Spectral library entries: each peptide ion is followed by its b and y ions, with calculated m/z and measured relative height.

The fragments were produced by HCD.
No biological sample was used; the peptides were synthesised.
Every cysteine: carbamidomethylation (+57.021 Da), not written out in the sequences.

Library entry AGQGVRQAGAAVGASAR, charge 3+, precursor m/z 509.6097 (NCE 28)
'129.066' '39' "b2"
'175.119' '20' "y1"
'246.156' '11' "y2"
'257.124' '38' "b3"
'280.661' '99' "y6++"
'285.161' '5' "b6++"
'314.146' '12' "b4"
'316.180' '16' "y7++"
'333.188' '49' "y3"
'349.191' '18' "b7++"
'384.709' '35' "b8++"
'404.225' '117' "y4"
'413.214' '81' "b5"
'413.220' '81' "b9++"
'448.738' '236' "b10++"
'461.247' '999' "y5"
'484.257' '245' "b11++"
'533.791' '23' "b12++"
'557.807' '65' "y12++"
'560.315' '306' "y6"
'562.302' '25' "b13++"
'569.315' '23' "b6"
'607.342' '39' "y13++"
'631.352' '149' "y7"
'635.852' '292' "y14++"
'641.337' '9' "b15++"
'697.374' '23' "b7"
'699.882' '55' "y15++"
'702.389' '37' "y8"
'728.392' '42' "y16++"
'759.411' '60' "y9"
'768.411' '32' "b8"
'825.433' '48' "b9"
'830.448' '9' "y10"
'896.470' '102' "b10"
'967.507' '179' "b11"

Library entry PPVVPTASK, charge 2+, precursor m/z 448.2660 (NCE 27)
'147.113' '127' "y1"
'195.113' '30' "b2"
'234.145' '88' "y2"
'294.181' '47' "b3"
'393.250' '122' "b4"
'399.740' '999' "y8++"
'503.282' '289' "y5"
'591.350' '18' "b6"
'602.351' '168' "y6"
'662.387' '64' "b7"
'701.419' '162' "y7"
'749.419' '73' "b8"
'798.472' '498' "y8"

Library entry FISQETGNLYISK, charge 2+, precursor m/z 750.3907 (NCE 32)
'147.113' '220' "y1"
'234.145' '845' "y2"
'261.160' '735' "b2"
'347.229' '443' "y3"
'348.192' '157' "b3"
'476.250' '47' "b4"
'510.292' '521' "y4"
'605.293' '39' "b5"
'623.376' '178' "y5"
'737.419' '161' "y6"
'794.441' '447' "y7"
'877.405' '34' "b8"
'895.488' '760' "y8"
'990.489' '59' "b9"
'1024.531' '706' "y9"
'1152.589' '138' "y10"
'1239.622' '999' "y11"
'1352.706' '22' "y12"

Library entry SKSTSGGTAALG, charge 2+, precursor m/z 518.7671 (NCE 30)
'189.123' '425' "y2"
'216.134' '66' "b2"
'260.160' '35' "y3"
'353.672' '18' "b8++"
'389.190' '134' "b9++"
'404.214' '15' "b4"
'424.709' '118' "b10++"
'481.251' '31' "b11++"
'548.267' '13' "b6"
'605.289' '20' "b7"
'706.337' '57' "b8"
'777.374' '273' "b9"
'821.400' '26' "y10"
'848.411' '999' "b10"

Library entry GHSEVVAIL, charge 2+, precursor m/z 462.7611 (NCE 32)
'132.102' '486' "y1"
'195.088' '152' "b2"
'245.186' '183' "y2"
'255.619' '8' "b5++"
'282.120' '79' "b3"
'305.153' '26' "b6++"
'340.672' '19' "b7++"
'397.214' '14' "b8++"
'411.162' '242' "b4"
'510.231' '550' "b5"
'609.299' '599' "b6"
'680.336' '999' "b7"
'793.420' '73' "b8"

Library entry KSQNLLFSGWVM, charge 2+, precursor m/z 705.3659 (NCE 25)
'150.058' '209' "y1"
'249.127' '628' "y2"
'344.193' '26' "b3"
'416.240' '11' "b7++"
'435.206' '30' "y3"
'458.236' '14' "b4"
'459.756' '7' "b8++"
'488.267' '12' "b9++"
'492.228' '9' "y4"
'571.320' '158' "b5"
'579.260' '51' "y5"
'581.306' '357' "b10++"
'630.840' '209' "b11++"
'684.404' '256' "b6"
'726.328' '78' "y6"
'831.472' '282' "b7"
'839.412' '46' "y7"
'918.504' '147' "b8"
'975.526' '508' "b9"
'1161.605' '999' "b10"
'1260.674' '180' "b11"

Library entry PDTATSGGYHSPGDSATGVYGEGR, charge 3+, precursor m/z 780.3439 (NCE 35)
'175.119' '156' "y1"
'181.095' '29' "y3++"
'213.087' '831' "b2"
'232.140' '275' "y2"
'314.135' '459' "b3"
'361.183' '27' "y3"
'385.172' '158' "b4"
'418.204' '192' "y4"
'486.219' '48' "b5"
'494.212' '110' "b10++"
'537.728' '61' "b11++"
'581.268' '380' "y5"
'633.291' '186' "y13++"
'672.279' '64' "b14++"
'676.807' '58' "y14++"
'680.336' '96' "y6"
'737.358' '405' "y7"
'745.337' '111' "y15++"
'830.348' '39' "b18++"
'838.405' '392' "y8"
'850.358' '55' "b9"
'883.890' '54' "y18++"
'909.442' '175' "y9"
'927.406' '122' "y19++"
'977.930' '142' "y20++"
'987.417' '85' "b10"
'996.474' '486' "y10"
'1013.448' '87' "y21++"
'1063.972' '88' "y22++"
'1074.449' '96' "b11"
'1111.501' '122' "y11"
'1121.486' '117' "y23++"
'1168.523' '203' "y12"
'1265.576' '999' "y13"
'1352.608' '363' "y14"
'1489.667' '50' "y15"

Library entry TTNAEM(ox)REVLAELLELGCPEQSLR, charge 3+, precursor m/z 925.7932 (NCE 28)
'175.119' '164' "y1"
'288.203' '62' "y2"
'375.235' '90' "y3"
'503.294' '40' "y4"
'581.282' '65' "b10++"
'616.801' '150' "b11++"
'681.322' '472' "b12++"
'729.389' '536' "y6"
'737.864' '365' "b13++"
'794.406' '142' "b14++"
'858.927' '133' "b15++"
'889.420' '365' "y7"
'946.441' '999' "y8"
'1048.473' '128' "b9"
'1059.525' '241' "y9"
'1161.557' '117' "b10"
'1188.568' '333' "y10"
'1232.594' '81' "b11"
'1301.652' '119' "y11"
'1361.637' '133' "b12"
'1414.736' '41' "y12"
'1474.721' '70' "b13"
'1587.805' '48' "b14"

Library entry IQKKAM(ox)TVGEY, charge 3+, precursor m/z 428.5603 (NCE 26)
'182.081' '999' "y1"
'242.150' '244' "b2"
'311.124' '4' "y2"
'409.234' '26' "b7++"
'458.768' '116' "b8++"
'487.279' '266' "b9++"
'551.800' '646' "b10++"
'716.412' '16' "b6"